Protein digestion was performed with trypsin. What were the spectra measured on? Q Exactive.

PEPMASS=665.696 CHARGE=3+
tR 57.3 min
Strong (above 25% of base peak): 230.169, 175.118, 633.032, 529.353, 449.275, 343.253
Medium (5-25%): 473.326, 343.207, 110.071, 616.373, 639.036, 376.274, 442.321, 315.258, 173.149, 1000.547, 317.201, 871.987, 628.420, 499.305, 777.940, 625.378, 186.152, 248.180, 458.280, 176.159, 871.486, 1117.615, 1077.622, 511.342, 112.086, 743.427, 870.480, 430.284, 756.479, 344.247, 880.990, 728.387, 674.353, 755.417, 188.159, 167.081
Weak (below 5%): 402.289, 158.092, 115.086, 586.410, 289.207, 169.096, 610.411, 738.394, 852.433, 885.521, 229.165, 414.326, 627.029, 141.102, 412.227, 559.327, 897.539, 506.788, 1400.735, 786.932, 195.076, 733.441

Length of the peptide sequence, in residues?
The peptide has 14 residues.

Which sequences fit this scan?
[TMT6plex]-LVSVQEDAGK[TMT6plex]S[Phospho]PAR [high, 99%]

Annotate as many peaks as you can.
* 112.086 = imm R-NH3
* 141.102 = internal-PA-CO
* 158.092 = y1-NH3
* 169.096 = internal-PA
* 175.118 = y1
* 230.169 = intact tag
* 315.258 = a1
* 343.207 = y3
* 343.253 = b1
* 412.227 = y4-H3PO4
* 414.326 = a2
* 442.321 = b2
* 449.275 = y7-H3PO4 2+
* 506.788 = y8-H3PO4 2+
* 511.342 = b3-H2O
* 529.353 = b3
* 610.411 = b4-H2O
* 628.420 = b4
* 633.032 = precursor-H3PO4 3+
* 728.387 = y12-H3PO4 2+
* 743.427 = b10 2+
* 756.479 = b5
* 777.940 = b11-H3PO4 2+
* 885.521 = b6
* 897.539 = y7-H3PO4
* 1000.547 = b7